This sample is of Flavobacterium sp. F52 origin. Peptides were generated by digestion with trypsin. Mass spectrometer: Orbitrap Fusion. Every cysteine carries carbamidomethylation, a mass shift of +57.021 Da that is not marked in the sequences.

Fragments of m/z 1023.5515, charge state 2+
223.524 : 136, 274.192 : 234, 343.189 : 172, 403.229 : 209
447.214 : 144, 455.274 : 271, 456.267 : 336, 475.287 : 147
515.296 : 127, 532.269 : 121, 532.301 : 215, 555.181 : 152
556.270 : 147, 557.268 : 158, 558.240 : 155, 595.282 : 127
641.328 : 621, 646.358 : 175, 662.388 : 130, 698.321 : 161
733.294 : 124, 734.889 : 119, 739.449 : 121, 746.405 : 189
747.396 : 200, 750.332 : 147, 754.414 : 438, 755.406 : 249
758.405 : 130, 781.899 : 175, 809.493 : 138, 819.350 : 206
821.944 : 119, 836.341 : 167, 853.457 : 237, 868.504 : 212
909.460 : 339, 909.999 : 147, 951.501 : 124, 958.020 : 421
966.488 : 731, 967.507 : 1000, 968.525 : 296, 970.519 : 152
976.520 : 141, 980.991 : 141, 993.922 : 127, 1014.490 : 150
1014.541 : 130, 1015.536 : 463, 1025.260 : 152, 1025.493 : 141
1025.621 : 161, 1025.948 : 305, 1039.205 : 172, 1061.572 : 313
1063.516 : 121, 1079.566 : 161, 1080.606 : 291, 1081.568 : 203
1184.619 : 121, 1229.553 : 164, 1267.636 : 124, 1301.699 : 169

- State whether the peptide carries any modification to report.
  None to report.

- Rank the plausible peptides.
  MPILGEINVIGYTLEEVR
Est. probability: 99%
Could also be: nothing close

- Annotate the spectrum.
  274.192 (y2); 403.229 (y3); 532.269 (y4); 746.405 (y6); 909.460 (y7); 966.488 (y8); 1079.566 (y9); 958.020 (y17 2+); 455.274 (b4); 641.328 (b6); 754.414 (b7); 1080.606 (b10); 1061.572 (y9-H2O); 1014.541 (precursor-H2O 2+)

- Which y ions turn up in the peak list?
  y2, y3, y4, y6, y7, y8, y9 and y17.

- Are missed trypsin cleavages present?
  None present.